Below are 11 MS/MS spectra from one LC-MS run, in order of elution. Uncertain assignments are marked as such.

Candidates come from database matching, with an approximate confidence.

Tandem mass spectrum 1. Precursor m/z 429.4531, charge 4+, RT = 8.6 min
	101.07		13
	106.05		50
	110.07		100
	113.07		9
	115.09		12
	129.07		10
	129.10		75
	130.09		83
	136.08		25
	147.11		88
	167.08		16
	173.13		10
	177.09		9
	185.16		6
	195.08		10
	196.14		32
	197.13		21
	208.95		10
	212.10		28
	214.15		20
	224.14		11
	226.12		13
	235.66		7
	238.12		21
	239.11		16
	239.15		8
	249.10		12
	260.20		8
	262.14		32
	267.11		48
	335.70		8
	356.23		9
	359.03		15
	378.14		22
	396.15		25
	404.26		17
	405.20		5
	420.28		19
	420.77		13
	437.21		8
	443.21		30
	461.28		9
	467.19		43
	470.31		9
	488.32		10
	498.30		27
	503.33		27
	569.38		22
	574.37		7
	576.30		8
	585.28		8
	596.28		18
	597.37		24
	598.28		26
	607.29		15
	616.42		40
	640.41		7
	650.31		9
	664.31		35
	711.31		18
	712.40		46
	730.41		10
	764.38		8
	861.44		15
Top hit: HEEAPGHRPTTNPNAS
P(correct): 90%
Elemental formula: C70H107N25O26
Matched intensity: 32%
From protein: Cysteine and glycine-rich protein 1 (Csrp1, P97315)
Order not fixed by the main ion series: H1-E2, P5-T11, P13-N14
Explained peaks: y1 106.05; y2 177.09; b2 267.11; b3 396.15; b4 467.19; b11 2+ 607.29; b11 3+ 405.20; b12 2+ 664.31; b12 3+ 443.21; b2-H2O 249.10; b3-H2O 378.14; b11-H2O 2+ 598.28; a2 239.11; int. APG 226.12; immonium H 110.07

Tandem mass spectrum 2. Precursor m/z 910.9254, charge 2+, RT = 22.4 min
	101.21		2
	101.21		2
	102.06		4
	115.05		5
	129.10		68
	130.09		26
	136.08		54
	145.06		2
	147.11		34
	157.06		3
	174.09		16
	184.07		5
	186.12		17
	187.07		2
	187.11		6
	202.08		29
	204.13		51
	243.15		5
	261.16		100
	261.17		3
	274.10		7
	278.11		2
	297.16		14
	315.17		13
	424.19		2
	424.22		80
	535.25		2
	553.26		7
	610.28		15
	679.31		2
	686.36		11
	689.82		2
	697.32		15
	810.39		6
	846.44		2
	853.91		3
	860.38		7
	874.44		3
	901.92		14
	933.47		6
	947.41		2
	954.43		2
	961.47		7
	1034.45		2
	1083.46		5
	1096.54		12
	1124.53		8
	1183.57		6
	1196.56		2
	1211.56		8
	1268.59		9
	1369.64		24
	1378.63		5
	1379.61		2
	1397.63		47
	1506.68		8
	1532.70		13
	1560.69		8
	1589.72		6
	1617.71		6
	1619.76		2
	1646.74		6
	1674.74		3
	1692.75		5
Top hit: NSIQSRTSSYSGEYGGK
P(correct): 99%
Elemental formula: C75H117N23O30
Matched intensity: 97%
From protein: Zymogen granule membrane protein 16 (Zg16, Q8K0C5)
Order not fixed by the main ion series: S5-R6
Explained peaks: y1 147.11; y2 204.13; y3 261.16; y4 424.22; y5 553.26; y6 610.28; y7 697.32; y8 860.38; y9 947.41; y10 1034.45; y13 1378.63; y13 2+ 689.82; y14 1506.68; y15 1619.76; y15 2+ 810.39; y16 2+ 853.91; b2 202.08; b3 315.17; b6 686.36; b8 874.44; b9 961.47; b10 1124.53; b11 1211.56; b12 1268.59; b13 1397.63; b14 1560.69; b15 1617.71; b16 1674.74; y1-H2O 129.10; y1-NH3 130.09; y2-H2O 186.12; y2-NH3 187.11; y3-H2O 243.15; y5-H2O 535.25; y7-H2O 679.31; b2-H2O 184.07; b3-H2O 297.16; a2 174.09; a8 846.44; a9 933.47; a10 1096.54; a11 1183.57; a13 1369.64; a14 1532.70; a15 1589.72; a16 1646.74; p-H2O 2+ 901.92; int. GG 115.05; int. SG 145.06; int. GE 187.07; int. SGE 274.10; int. YGG 278.11; immonium E 102.06; immonium Y 136.08

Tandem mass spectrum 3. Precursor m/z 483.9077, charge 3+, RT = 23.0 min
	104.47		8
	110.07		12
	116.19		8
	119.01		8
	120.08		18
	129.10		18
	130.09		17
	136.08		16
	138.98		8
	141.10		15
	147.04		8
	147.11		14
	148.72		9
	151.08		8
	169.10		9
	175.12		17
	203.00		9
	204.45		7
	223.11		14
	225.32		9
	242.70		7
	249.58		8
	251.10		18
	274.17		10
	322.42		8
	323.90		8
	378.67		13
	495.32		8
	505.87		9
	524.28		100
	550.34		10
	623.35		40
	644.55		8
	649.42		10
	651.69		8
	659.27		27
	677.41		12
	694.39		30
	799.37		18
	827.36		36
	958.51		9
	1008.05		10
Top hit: N(deam)ENRGSPAVSYVR
P(correct): 70%
Other contenders: NEN(deam)RGSPAVSYVR, probability 15%
The fragments leave the site open.
From protein: Mucin-2 (Fcgbp, E9Q9C6)
Explained peaks (best match): y1 175.12; y4 524.28; y5 623.35; y6 694.39; b6 659.27; b7 2+ 378.67; b8 827.36; a8 799.37; int. PA-CO 141.10; int. PA 169.10; int. SY-CO 223.11; int. SY 251.10; immonium Y 136.08

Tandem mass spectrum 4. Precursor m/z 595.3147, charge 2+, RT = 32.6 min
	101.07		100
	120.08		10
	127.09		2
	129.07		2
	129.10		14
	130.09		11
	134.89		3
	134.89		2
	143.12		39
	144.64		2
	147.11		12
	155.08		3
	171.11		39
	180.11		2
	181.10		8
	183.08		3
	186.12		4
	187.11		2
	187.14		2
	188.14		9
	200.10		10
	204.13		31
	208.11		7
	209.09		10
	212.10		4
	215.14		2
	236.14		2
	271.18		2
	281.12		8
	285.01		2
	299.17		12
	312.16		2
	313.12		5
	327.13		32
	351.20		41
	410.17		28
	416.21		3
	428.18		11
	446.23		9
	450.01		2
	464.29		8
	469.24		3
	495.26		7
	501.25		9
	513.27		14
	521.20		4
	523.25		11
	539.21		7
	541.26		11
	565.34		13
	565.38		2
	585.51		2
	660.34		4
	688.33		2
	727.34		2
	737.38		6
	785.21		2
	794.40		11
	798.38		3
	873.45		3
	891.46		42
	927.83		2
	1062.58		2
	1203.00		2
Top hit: VAQPGGDTIFGK
P(correct): 99%
Elemental formula: C53H84N14O17
Matched intensity: 75%
From protein: Adenosine 5'-monophosphoramidase HINT1 (Hint1, P70349)
Order not fixed by the main ion series: V1-A2, G6-D7
Explained peaks: y1 147.11; y2 204.13; y3 351.20; y4 464.29; y5 565.34; y7 737.38; y8 794.40; y9 891.46; y9 2+ 446.23; b2 171.11; b3 299.17; y1-H2O 129.10; y1-NH3 130.09; y2-H2O 186.12; y2-NH3 187.11; y9-H2O 873.45; y10-H2O 2+ 501.25; a2 143.12; a3 271.18; int. PG-CO 127.09; int. PG 155.08; int. TI-CO 187.14; int. AQ 200.10; int. PGG 212.10; int. TI 215.14; int. PGGD 327.13; int. PGGDT 428.18; int. PGGDTI 541.26; immonium Q 101.07; immonium F 120.08

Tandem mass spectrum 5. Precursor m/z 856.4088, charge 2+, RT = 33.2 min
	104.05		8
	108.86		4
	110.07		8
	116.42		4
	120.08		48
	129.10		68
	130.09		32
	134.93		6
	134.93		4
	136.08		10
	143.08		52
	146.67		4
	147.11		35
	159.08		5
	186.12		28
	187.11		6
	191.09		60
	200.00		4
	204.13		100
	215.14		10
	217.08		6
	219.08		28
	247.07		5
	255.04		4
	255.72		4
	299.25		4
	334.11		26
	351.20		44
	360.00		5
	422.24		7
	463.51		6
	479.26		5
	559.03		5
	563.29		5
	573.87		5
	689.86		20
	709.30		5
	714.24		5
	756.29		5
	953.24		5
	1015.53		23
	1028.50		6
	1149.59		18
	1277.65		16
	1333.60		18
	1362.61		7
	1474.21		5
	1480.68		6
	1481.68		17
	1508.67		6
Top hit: SMDTGAGSIREAGGAFGK
P(correct): 99%
Elemental formula: C70H114N22O26S
Matched intensity: 71%
From protein: ATPase inhibitor, mitochondrial (Atp5if1, O35143)
Order not fixed by the main ion series: S1-M2, G5-A6, G7-G13
Explained peaks: y1 147.11; y2 204.13; y3 351.20; y4 422.24; y5 479.26; y12 1149.59; y14 1277.65; y15 2+ 689.86; b2 219.08; b3 334.11; b16 1508.67; y1-H2O 129.10; y1-NH3 130.09; y2-H2O 186.12; y2-NH3 187.11; a2 191.09; a16 1480.68; int. TG 159.08; int. DT 217.08; int. MD 247.07; immonium M 104.05; immonium F 120.08

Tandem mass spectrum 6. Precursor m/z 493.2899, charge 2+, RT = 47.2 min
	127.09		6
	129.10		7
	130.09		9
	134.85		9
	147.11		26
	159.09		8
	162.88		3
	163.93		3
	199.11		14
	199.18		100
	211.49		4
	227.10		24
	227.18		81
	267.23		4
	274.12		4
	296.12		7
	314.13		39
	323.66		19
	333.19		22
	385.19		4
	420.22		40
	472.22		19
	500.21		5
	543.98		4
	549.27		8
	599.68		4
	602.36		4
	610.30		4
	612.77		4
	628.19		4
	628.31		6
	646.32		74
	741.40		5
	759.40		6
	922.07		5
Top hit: ILIPESWK
P(correct): 99%
Elemental formula: C48H76N10O12
Matched intensity: 86%
Order not fixed by the main ion series: none
Explained peaks: y1 147.11; y2 333.19; y3 420.22; y4 549.27; y5 646.32; y5 2+ 323.66; y6 759.40; b2 227.18; y1-H2O 129.10; y1-NH3 130.09; y5-H2O 628.31; y6-H2O 741.40; a2 199.18; int. PE-CO 199.11; int. PE 227.10; int. SW 274.12; int. PES-H2O 296.12; int. PES 314.13; int. PESW 500.21; immonium W 159.09

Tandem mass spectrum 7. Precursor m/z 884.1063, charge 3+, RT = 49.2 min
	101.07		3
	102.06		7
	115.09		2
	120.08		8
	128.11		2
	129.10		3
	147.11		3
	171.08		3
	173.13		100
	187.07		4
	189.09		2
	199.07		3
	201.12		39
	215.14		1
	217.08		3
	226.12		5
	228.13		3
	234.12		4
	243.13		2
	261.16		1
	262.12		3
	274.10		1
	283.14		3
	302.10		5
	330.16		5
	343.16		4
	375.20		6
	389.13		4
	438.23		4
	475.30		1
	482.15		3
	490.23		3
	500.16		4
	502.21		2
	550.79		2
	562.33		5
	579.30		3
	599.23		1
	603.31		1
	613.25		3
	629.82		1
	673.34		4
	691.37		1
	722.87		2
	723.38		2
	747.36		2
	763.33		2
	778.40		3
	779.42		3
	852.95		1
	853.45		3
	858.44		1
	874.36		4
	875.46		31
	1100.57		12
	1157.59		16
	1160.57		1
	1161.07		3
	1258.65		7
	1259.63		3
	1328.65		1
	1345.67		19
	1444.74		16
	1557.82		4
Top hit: SLESGEDLNFIVSTGPQPSESARTK via the M+1 peak
P(correct): 99%
Elemental formula: C112H181N31O43
Matched intensity: 92%
From protein: Protein-glutamine gamma-glutamyltransferase E (Tgm3, Q08189)
Order not fixed by the main ion series: S1-L2, S4-N9, P16-Q17, A22-T24
Explained peaks: y1 147.11; y4 475.30; y5 562.33; y6 691.37; y7 778.40; y8 875.46; y8 2+ 438.23; y10 1100.57; y10 2+ 550.79; y11 1157.59; y11 2+ 579.30; y12 1258.65; y12 2+ 629.82; y13 1345.67; y13 2+ 673.34; y14 1444.74; y14 2+ 722.87; y15 1557.82; y15 2+ 779.42; y16 2+ 852.95; y22 2+ 1160.57; b2 201.12; b3 330.16; y1-H2O 129.10; y13-NH3 1328.65; a2 173.13; int. ST-H2O 171.08; int. GE 187.07; int. ST 189.09; int. ES-H2O 199.07; int. LE-CO 215.14; int. ES 217.08; int. PQ 226.12; int. LN 228.13; int. NF-CO 234.12; int. LE 243.13; int. FI 261.16; int. NF 262.12; int. ESG 274.10; int. GPQ 283.14; int. GED 302.10; int. DLN 343.16; int. LNF 375.20; int. SGED 389.13; int. DLNF 490.23; immonium Q 101.07; immonium E 102.06; immonium F 120.08; y14 2+ isotope 723.38; y16 2+ isotope 853.45; y22 2+ isotope 1161.07

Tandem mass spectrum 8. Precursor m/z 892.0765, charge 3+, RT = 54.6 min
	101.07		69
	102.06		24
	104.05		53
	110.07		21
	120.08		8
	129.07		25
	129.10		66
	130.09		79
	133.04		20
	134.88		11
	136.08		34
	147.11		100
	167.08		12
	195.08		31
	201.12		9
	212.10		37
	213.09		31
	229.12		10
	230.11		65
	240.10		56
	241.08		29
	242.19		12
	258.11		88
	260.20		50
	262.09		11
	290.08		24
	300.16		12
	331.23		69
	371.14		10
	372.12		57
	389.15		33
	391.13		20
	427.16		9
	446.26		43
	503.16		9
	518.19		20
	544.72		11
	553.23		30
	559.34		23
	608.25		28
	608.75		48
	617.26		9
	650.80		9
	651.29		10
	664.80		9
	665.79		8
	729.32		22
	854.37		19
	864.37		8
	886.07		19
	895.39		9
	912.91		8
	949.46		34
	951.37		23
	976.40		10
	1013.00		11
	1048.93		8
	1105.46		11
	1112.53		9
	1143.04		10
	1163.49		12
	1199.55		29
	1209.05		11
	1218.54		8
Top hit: QEMMEYRHQIQSYTC(cam)EIDALK via the M+1 peak
P(correct): 99%
Elemental formula: C113H177N31O38S3
Matched intensity: 86%
From protein: Desmin (Des, P31001)
Order not fixed by the main ion series: Q1-E2, M4-E5, Y6-H8, I10-Q11, T14-E16
Explained peaks: y1 147.11; y2 260.20; y3 331.23; y4 446.26; y5 559.34; y8 949.46; y9 1112.53; y10 1199.55; y16 2+ 1013.00; y18 2+ 1143.04; b2 258.11; b3 389.15; b8 1105.46; b8 2+ 553.23; b9 2+ 617.26; y1-H2O 129.10; y1-NH3 130.09; y2-H2O 242.19; b2-H2O 240.10; b2-NH3 241.08; b3-H2O 371.14; b3-NH3 372.12; b4-NH3 503.16; b7-NH3 951.37; b8-NH3 2+ 544.72; b9-H2O 2+ 608.25; b9-NH3 2+ 608.75; b10-H2O 2+ 664.80; b11-NH3 2+ 729.32; b13-NH3 2+ 854.37; b16-H2O 2+ 1048.93; b18-NH3 2+ 1163.49; a1 101.07; a2 230.11; p-NH3 3+ 886.07; int. ID-CO 201.12; int. ID 229.12; int. TC(cam) 262.09; int. C(cam)E 290.08; int. IDA 300.16; int. TC(cam)E 391.13; int. C(cam)EID 518.19; immonium E 102.06; immonium M 104.05; immonium H 110.07; immonium C(cam) 133.04; immonium Y 136.08

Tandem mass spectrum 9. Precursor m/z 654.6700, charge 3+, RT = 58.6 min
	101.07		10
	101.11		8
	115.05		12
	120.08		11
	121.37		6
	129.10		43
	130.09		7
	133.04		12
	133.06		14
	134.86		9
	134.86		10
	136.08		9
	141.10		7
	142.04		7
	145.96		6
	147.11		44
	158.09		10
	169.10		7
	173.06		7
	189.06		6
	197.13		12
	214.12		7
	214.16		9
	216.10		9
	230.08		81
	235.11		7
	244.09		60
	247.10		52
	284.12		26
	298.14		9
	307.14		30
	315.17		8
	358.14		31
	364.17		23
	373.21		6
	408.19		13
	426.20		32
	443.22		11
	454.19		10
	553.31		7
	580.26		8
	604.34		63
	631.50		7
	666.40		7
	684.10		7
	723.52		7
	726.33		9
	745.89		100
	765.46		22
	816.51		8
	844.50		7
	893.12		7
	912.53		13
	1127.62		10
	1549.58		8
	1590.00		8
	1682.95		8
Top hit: GGDQIPADIRLVFSQGC(cam)K via the M+1 peak
P(correct): 99%
Elemental formula: C84H137N25O27S
Matched intensity: 64%
From protein: Potassium-transporting ATPase alpha chain 2 (Atp12a, Q9Z1W8)
Order not fixed by the main ion series: P6-D8, I9-V12, F13-Q15
Explained peaks: y1 147.11; y2 307.14; y3 364.17; y6 726.33; y10 2+ 604.34; y13 2+ 745.89; b2 115.05; b3 230.08; b4 358.14; y1-H2O 129.10; y1-NH3 130.09; b5-NH3 454.19; int. PA-CO 141.10; int. PA 169.10; int. GD 173.06; int. SQ 216.10; int. FS 235.11; int. DQ 244.09; int. PAD 284.12; int. PADIR 553.31; int. PADIRL 666.40; immonium Q 101.07; immonium K 101.11; immonium F 120.08; immonium C(cam) 133.04

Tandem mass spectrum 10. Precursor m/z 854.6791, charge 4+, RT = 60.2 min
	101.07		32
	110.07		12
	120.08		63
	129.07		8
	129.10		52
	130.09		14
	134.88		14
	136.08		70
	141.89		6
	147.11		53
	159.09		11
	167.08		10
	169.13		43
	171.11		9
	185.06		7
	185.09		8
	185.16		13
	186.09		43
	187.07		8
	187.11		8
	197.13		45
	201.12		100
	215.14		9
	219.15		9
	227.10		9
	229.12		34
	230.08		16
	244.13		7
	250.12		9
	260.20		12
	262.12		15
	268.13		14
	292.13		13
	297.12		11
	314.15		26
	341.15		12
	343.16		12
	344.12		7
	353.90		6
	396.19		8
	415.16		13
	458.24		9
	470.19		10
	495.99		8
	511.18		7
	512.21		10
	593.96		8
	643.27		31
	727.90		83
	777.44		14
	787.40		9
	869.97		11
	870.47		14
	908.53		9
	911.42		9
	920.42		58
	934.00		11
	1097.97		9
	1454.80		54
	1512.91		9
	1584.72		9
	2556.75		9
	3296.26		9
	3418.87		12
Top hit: DINDNAPVFNPSTYQGQVPENEVNARIATLK via the M+1 peak
P(correct): 90%
Elemental formula: C148H232N42O51
Matched intensity: 74%
From protein: Cadherin-1 (Cdh1, P09803)
Order not fixed by the main ion series: D1-I2, D4-A6, P7-Y14, G16-Q17, P19-T29
Explained peaks: y1 147.11; y2 260.20; y13 1454.80; y13 2+ 727.90; y14 2+ 777.44; y16 2+ 869.97; y17 2+ 934.00; b2 229.12; b3 343.16; b6 643.27; y1-H2O 129.10; y1-NH3 130.09; a2 201.12; int. PS-H2O 167.08; int. PV-CO 169.13; int. PS 185.09; int. NA 186.09; int. PV 197.13; int. TL 215.14; int. PE 227.10; int. ND 230.08; int. FN 262.12; int. YQ 292.13; int. QGQ 314.15; int. PEN 341.15; int. NDN 344.12; int. NDNA 415.16; int. PVFN 458.24; int. PENE 470.19; immonium Q 101.07; immonium F 120.08; immonium Y 136.08; y16 2+ isotope 870.47

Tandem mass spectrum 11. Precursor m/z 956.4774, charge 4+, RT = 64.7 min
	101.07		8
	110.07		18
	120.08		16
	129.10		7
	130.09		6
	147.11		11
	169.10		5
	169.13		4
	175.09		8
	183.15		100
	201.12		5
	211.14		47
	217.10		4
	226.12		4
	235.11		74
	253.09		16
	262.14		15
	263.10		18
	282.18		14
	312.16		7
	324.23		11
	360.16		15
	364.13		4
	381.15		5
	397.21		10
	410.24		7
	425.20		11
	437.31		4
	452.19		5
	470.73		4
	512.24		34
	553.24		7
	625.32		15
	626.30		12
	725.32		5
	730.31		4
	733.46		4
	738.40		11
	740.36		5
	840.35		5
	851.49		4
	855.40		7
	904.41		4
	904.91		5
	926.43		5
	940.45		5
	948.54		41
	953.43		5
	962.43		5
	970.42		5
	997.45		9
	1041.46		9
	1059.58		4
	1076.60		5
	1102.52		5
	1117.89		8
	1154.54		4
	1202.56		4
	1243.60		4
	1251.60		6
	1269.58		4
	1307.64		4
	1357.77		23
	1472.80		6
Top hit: DFPIAN(deam)GDRQSPVDIDTATAQHDPALQPLLISYDK
P(correct): 85%
Elemental formula: C168H260N44O58
Matched intensity: 79%
Order not fixed by the main ion series: D1-F2, I4-H22, P24-L26
Explained peaks: y1 147.11; y2 262.14; y3 425.20; y4 512.24; y5 625.32; y6 738.40; y7 851.49; y8 948.54; y9 1076.60; y12 1357.77; y13 1472.80; b2 263.10; b3 360.16; y1-H2O 129.10; y1-NH3 130.09; y9-NH3 1059.58; b9-NH3 970.42; a2 235.11; int. PA 169.10; int. PI-CO 183.15; int. IS 201.12; int. PI 211.14; int. QP 226.12; int. HD 253.09; int. PIA 282.18; int. PVD 312.16; int. PLL 324.23; int. QHD 381.15; int. PIAN(deam) 397.21; int. PALQ 410.24; int. PLLI 437.31; int. AQHD 452.19; immonium Q 101.07; immonium H 110.07; immonium F 120.08

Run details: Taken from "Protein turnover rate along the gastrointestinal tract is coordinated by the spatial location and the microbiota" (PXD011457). Taxon: Mus musculus. Recorded for this sample: treatment: germ-free. The digestion used trypsin. MS/MS fragmentation: HCD.